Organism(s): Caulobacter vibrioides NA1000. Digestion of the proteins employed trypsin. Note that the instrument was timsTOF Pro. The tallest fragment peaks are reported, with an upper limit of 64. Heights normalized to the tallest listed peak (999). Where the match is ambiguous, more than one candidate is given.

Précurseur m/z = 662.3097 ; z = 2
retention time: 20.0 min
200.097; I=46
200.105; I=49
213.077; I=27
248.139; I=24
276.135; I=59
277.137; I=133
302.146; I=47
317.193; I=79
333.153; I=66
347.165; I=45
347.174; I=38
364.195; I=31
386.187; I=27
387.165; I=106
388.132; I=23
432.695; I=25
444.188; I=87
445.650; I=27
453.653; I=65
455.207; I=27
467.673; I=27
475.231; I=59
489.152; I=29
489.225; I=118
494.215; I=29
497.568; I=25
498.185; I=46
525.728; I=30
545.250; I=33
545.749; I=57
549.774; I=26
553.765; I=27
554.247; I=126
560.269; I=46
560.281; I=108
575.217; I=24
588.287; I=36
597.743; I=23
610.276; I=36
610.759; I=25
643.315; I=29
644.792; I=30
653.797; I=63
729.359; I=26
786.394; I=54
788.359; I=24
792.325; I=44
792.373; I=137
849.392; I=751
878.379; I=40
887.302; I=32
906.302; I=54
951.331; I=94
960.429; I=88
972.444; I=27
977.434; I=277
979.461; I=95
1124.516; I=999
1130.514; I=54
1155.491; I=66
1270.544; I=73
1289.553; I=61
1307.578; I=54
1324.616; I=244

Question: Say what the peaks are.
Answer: 317.19 y3 +AAR; 560.28 y5 +NE; 792.37 y7 +MT; 849.39 y8 +G; 977.43 y9 +Q; 489.23 y9²⁺; 1124.52 y10 +F; 200.11 b2 +AQ; 347.17 b3 +F; 475.23 b4 +Q; 878.38 b8; 643.32 y6-H2O; 960.43 y9-NH3; 553.77 y10-H2O²⁺; 554.25 y10-NH3²⁺; 653.80 precursor-NH3²⁺; 248.14 internal QF-CO; 276.14 internal QF

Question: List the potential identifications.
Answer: AQFQGMTNEAAR
ID confidence: 99%
Lower-ranked matches: none

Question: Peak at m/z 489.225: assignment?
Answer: The ion y9²⁺ gives the peak at m/z 489.225; it corresponds to the last 9 residues (QGMTNEAAR), charge 2+.

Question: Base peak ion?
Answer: That's y10 at m/z 1124.516, in other words the last 10 residues (FQGMTNEAAR), charge 1+.

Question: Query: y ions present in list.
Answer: y3, y5, y7, y8, y9 and y10.

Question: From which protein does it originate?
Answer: D-alanyl-D-alanine serine-type carboxypeptidase CrbA (crbA, A0A0H3C8K5), residues 422 to 433.